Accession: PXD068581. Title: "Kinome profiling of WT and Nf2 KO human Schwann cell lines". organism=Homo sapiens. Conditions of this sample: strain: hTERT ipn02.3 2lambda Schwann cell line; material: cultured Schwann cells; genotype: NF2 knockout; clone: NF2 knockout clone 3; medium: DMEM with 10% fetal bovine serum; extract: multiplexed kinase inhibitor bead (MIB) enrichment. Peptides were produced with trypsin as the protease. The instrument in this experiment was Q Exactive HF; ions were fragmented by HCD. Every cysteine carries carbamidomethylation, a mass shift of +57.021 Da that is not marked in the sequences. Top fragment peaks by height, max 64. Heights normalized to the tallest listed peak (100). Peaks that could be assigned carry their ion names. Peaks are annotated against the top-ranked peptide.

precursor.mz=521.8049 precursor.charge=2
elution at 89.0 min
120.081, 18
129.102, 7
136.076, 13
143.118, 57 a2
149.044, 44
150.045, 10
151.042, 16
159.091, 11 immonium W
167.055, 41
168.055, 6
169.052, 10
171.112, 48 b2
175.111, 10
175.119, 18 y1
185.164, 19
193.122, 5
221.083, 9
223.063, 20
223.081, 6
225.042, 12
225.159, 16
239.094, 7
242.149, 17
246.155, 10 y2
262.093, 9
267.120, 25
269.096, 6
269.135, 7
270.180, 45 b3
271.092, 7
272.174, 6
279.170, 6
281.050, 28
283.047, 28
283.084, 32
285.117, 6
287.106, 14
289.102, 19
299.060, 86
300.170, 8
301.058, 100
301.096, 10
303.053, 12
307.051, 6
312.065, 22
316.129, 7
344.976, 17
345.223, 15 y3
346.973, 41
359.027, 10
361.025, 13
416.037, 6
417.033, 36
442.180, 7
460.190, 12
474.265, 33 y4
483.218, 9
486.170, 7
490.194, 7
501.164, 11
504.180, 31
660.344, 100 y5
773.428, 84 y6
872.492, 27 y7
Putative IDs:
1. GLVLWEVAR (very high)
PTMs: none
Explained intensity: 32%
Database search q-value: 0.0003
Taxon: Homo sapiens
Measured neutral mass: 1041.595 Da
Termini: one end was not made by the enzyme
Order not fixed by the main ion series: G1-L2